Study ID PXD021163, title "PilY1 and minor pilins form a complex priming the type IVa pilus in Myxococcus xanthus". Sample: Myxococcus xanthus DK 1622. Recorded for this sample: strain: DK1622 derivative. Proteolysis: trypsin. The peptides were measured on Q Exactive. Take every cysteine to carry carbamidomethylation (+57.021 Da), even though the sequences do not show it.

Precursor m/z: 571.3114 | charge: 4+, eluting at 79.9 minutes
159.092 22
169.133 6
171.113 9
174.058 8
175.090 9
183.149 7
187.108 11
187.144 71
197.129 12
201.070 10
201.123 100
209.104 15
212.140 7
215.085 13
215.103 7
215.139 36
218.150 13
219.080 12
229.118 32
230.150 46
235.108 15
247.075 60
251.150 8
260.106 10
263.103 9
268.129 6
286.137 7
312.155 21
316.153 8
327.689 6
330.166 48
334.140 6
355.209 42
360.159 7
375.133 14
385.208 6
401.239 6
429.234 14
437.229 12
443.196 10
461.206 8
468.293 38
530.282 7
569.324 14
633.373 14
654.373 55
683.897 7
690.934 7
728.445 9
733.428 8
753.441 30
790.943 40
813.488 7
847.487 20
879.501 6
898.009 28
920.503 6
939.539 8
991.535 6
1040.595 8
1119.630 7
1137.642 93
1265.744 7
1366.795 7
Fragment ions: {"immonium W": 159.092, "int(SV)": 187.108, "int(IT-CO)": 187.144, "int(IT-H2O)": 197.129, "y2-NH3": 201.123, "int(HA)": 209.104, "int(TK-H2O)": 212.140, "int(DV)": 215.103, "int(IT)": 215.139, "y2": 218.150, "int(MD-CO)": 219.080, "int(DI)": 229.118, "int(TK)": 230.150, "int(MD)": 247.075, "int(LH)": 251.150, "b3": 260.106, "int(DIT-H2O)": 312.155, "int(DVT)": 316.153, "y5 2+": 327.689, "int(DIT)": 330.166, "y3": 355.209, "int(MDI)": 360.159, "b4": 375.133, "int(PTSV)": 385.208, "int(TLDV)": 429.234, "int(WLH)": 437.229, "int(MDIT)": 461.206, "y4": 468.293, "y10 2+": 569.324, "y11 2+": 633.373, "y5": 654.373, "y12 2+": 683.897, "y13 2+": 733.428, "y6": 753.441, "y14 2+": 790.943, "y15 2+": 847.487, "y16 2+": 898.009, "y8": 939.539, "y9": 1040.595, "y10-H2O": 1119.630, "y10": 1137.642, "y11": 1265.744, "y12": 1366.795}
Call: GAMDITLDVTKPTSVVWLHAK
Confidence: 0.99
PTMs: none
Chemical formula: C103H168N26O30S
Theoretical neutral mass: 2281.2140 Da
Intensity explained: 86%
Bonds covered: 16 of 20
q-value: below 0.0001
Order not fixed by the main ion series: G1-M3, S14-V15, A20-K21